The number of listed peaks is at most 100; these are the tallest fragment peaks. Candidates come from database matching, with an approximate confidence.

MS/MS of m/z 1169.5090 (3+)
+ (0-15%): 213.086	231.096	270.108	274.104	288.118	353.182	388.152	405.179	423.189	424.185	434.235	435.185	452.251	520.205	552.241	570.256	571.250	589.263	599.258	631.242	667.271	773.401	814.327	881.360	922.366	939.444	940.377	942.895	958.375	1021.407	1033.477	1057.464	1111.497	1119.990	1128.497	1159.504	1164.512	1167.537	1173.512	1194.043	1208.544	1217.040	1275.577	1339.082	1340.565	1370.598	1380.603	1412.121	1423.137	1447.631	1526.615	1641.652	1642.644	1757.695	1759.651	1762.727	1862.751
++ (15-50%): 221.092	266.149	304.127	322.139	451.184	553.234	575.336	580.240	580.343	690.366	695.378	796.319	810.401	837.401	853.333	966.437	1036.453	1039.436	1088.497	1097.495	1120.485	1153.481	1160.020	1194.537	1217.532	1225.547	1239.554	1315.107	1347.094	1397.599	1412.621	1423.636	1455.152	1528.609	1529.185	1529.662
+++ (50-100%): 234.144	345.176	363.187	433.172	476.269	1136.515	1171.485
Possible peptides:
#1 YGTEFSEGSVNPPASVKDDEGNEMEM[+15.9949]DVIESK (confidence 98%)
Modified residues: oxidation on M26
Chemical formula: C146H224N36O60S2
Share of listed intensity explained: 64%
Cleavages seen: 22 of 31
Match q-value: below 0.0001
Protein: Uncharacterized protein (B9G79_07195, A0A1Z3N7B4)
Organism: Bdellovibrio bacteriovorus
Measured neutral mass: 3505.505 Da
Marked peaks: 234.14 = y2, 363.19 = y3, 476.27 = y4, 575.34 = y5, 690.37 = y6, 837.40 = y7, 966.44 = y8, 1097.50 = y9, 1340.57 = y11, 1397.60 = y12, 1526.62 = y13, 1641.65 = y14, 942.90 = y16^2+, 1119.99 = y20^2+, 1225.55 = y22^2+, 1347.09 = y25^2+, 1455.15 = y27^2+, 221.09 = b2, 322.14 = b3, 451.18 = b4, 814.33 = b7, 958.38 = b9, 1057.46 = b10, 1171.49 = b11, 345.18 = y3-18, 773.40 = y7-64, 1159.50 = y21-18^2+, 1160.02 = y21-17^2+, 1217.04 = y22-17^2+, 1423.14 = y27-64^2+, 304.13 = b3-18, 433.17 = b4-18, 580.24 = b5-18, 667.27 = b6-18, 796.32 = b7-18, 853.33 = b8-18, 940.38 = b9-18, 1039.44 = b10-18, 1153.48 = b11-18, 423.19 = a4, 213.09 = int. TE-18, 231.10 = int. TE, 266.15 = int. PPA, 270.11 = int. GTE-18, 274.10 = int. SEG, 288.12 = int. GTE, 353.18 = int. PPAS, 435.19 = int. GTEF, 452.25 = int. PPASV, 580.34 = int. PPASVK, 1217.53 = y22-17^2+ isotope, 1423.64 = y27-64^2+ isotope, 1642.64 = y14 isotope

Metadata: Protease used: trypsin. The fragmentation method was HCD.